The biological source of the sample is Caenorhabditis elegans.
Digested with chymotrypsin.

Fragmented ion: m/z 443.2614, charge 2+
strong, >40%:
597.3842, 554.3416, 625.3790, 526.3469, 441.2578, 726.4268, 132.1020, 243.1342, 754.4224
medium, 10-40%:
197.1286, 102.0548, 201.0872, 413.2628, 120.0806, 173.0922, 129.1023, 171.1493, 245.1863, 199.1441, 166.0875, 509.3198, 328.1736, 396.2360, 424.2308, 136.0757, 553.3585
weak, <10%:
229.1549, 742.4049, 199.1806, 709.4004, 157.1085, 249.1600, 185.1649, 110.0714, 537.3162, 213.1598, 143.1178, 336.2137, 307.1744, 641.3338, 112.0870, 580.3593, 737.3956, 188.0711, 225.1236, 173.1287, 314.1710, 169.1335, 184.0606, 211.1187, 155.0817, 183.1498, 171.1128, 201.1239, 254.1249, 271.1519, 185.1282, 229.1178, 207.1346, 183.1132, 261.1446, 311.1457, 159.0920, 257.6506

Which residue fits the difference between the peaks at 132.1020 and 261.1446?
That is a gap of 129.0426, so it matches glutamate (E) (residue mass 129.0426).

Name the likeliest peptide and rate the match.
RNGLIAEL [high]

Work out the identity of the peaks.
[(597.3842, "a6"), (554.3416, "b5"), (625.3790, "b6"), (526.3469, "a5"), (441.2578, "b4"), (726.4268, "a7"), (132.1020, "y1"), (243.1342, "y2-H2O"), (754.4224, "b7"), (102.0548, "Imm-E"), (201.0872, "int AE"), (413.2628, "a4"), (173.0922, "int AE-CO"), (328.1736, "b3"), (424.2308, "b4-NH3"), (537.3162, "b5-NH3"), (143.1178, "int GL-CO"), (112.0870, "Imm-R-NH3"), (737.3956, "b7-NH3"), (314.1710, "y3-H2O"), (171.1128, "int GL"), (254.1249, "b2-NH3"), (271.1519, "b2"), (185.1282, "int IA"), (261.1446, "y2"), (311.1457, "b3-NH3")]

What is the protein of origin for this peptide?
Vitellogenin-1 (vit-1, P55155), residues 116 to 123.